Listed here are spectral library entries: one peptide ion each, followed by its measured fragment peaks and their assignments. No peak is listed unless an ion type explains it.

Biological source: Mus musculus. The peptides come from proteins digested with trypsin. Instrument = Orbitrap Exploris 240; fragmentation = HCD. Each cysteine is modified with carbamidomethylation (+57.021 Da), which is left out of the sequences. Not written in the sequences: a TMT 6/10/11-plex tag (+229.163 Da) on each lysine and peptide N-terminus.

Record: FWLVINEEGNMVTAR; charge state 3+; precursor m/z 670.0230
• 120.081, 32 "imm. F"
• 175.119, 17 "y1+"
• 201.124, 5 "internal VT"
• 216.098, 5 "internal NE-CO"
• 226.082, 11 "internal NE-H2O"
• 228.134, 7 "internal IN"
• 230.170, 30 "cleaved tag"
• 244.093, 8 "internal NE"
• 246.156, 7 "y2+"
• 330.177, 4 "y3-NH3+"
• 347.204, 14 "y3+"
• 349.243, 5 "a1+"
• 377.238, 22 "b1+"
• 446.272, 16 "y4+"
• 535.323, 7 "a2+"
• 563.318, 49 "b2+"
• 577.314, 8 "y5+"
• 648.402, 10 "a3+"
• 676.402, 100 "b3+"
• 691.356, 5 "y6+"
• 747.477, 6 "a4+"
• 748.376, 39 "y7+"
• 775.470, 69 "b4+"
• 859.411, 5 "y8-H2O+"
• 877.419, 22 "y8+"
• 888.556, 14 "b5+"
• 1002.599, 5 "b6+"
• 1006.463, 11 "y9+"
• 1103.476, 7 "y10-NH3+"
• 1120.504, 18 "y10+"
• 1233.592, 5 "y11+"
Confidence: high, 99%

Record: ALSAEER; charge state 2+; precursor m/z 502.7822
• 112.087, 17 "imm. R-NH3"
• 157.108, 5 "y1-H2O+"
• 158.092, 24 "y1-NH3+"
• 175.119, 100 "y1+"
• 230.170, 56 "cleaved tag"
• 273.212, 13 "a1+"
• 286.151, 5 "y2-H2O+"
• 287.135, 14 "y2-NH3+"
• 301.207, 25 "b1+"
• 304.161, 93 "y2+"
• 386.296, 6 "a2+"
• 414.291, 23 "b2+"
• 473.329, 7 "a3+"
• 483.313, 10 "b3-H2O+"
• 487.215, 5 "y4-NH3+"
• 493.777, 9 "precursor-H2O++"
• 544.367, 14 "a4+"
• 554.351, 12 "b4-H2O+"
• 572.360, 61 "b4+"
• 591.273, 16 "y5+"
• 673.407, 26 "a5+"
• 701.403, 88 "b5+"
• 704.357, 25 "y6+"
Confidence: fairly high, 95%

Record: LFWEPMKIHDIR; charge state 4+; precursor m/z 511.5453
• 110.071, 23 "imm. H"
• 120.081, 100 "imm. F"
• 159.091, 29 "imm. W"
• 175.119, 13 "y1+"
• 230.170, 35 "cleaved tag"
• 288.203, 40 "y2+"
• 315.258, 6 "a1+"
• 343.254, 17 "b1+"
• 403.229, 4 "y3+"
• 413.580, 4 "y8+++"
• 462.328, 5 "a2+"
• 490.322, 30 "b2+"
• 505.818, 4 "y6++"
• 540.286, 6 "y4+"
• 619.865, 26 "y8++"
• 648.407, 8 "a3+"
• 676.398, 13 "b3+"
• 805.444, 7 "b4+"
• 951.527, 12 "internal PMKIHD"
Confidence: high, 99%

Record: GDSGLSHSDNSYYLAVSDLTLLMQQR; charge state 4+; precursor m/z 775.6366
• 110.071, 24 "imm. H"
• 136.075, 58 "imm. Y"
• 143.117, 5 "internal GL-CO"
• 158.092, 4 "y1-NH3+"
• 171.112, 4 "internal GL"
• 175.118, 18 "y1+"
• 187.144, 5 "internal LT-CO"
• 197.128, 3 "internal LT-H2O"
• 201.123, 5 "internal LS"
• 203.066, 3 "internal DS"
• 215.139, 7 "internal LT"
• 230.169, 8 "cleaved tag"
• 286.150, 7 "y2-NH3+"
• 303.177, 7 "y2+"
• 402.218, 5 "b2+"
• 414.208, 5 "y3-NH3+"
• 431.235, 15 "y3+"
• 442.226, 6 "b7++"
• 485.742, 6 "b8++"
• 543.255, 11 "b9++"
• 545.248, 4 "y4-NH3+"
• 562.275, 46 "y4+"
• 600.277, 24 "b10++"
• 634.787, 50 "b11-H2O++"
• 643.792, 56 "b11++"
• 659.355, 8 "b5+"
• 675.359, 47 "y5+"
• 716.318, 76 "b12-H2O++"
• 725.324, 61 "b12++"
• 746.385, 12 "b6+"
• 788.443, 31 "y6+"
• 797.850, 6 "b13-H2O++"
• 798.346, 9 "b13-NH3++"
• 806.855, 100 "b13++"
• 854.392, 4 "b14-H2O++"
• 863.397, 35 "b14++"
• 883.445, 9 "b7+"
• 889.490, 40 "y7+"
• 890.410, 4 "b15-NH3++"
• 898.916, 30 "b15++"
• 1002.574, 15 "y8+"
• 1049.478, 4 "b18++"
• 1117.601, 11 "y9+"
• 1204.634, 26 "y10+"
• 1303.701, 6 "y11+"
Confidence: high, 99%